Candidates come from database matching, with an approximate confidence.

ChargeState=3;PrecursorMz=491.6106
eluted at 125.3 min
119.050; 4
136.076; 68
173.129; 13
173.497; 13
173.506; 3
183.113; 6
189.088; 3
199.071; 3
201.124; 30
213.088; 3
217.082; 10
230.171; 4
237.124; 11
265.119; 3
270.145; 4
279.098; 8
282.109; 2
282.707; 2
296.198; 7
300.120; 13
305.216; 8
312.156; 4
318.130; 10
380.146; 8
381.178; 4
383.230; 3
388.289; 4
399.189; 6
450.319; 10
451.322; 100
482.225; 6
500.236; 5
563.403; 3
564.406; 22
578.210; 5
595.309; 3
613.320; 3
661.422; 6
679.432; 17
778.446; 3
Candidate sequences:
#1 LSISETYDLK[+304.2071]	0.75
Peak annotations: 451.32 = y1, 564.41 = y2, 282.71 = y2++, 679.43 = y3, 201.12 = b2, 661.42 = y3-H2O, 183.11 = b2-H2O, 296.20 = b3-H2O, 383.23 = b4-H2O, 613.32 = b6-H2O, 173.13 = a2, 189.09 = int SE-CO, 199.07 = int SE-H2O, 217.08 = int SE, 237.12 = int TY-CO, 265.12 = int TY, 279.10 = int YD, 300.12 = int SET-H2O, 318.13 = int SET, 380.15 = int TYD, 136.08 = imm Y, 305.22 = whole tag

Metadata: Source species: Mus musculus. The protein sample was treated with trypsin for digestion. Measured on Orbitrap Fusion (HCD).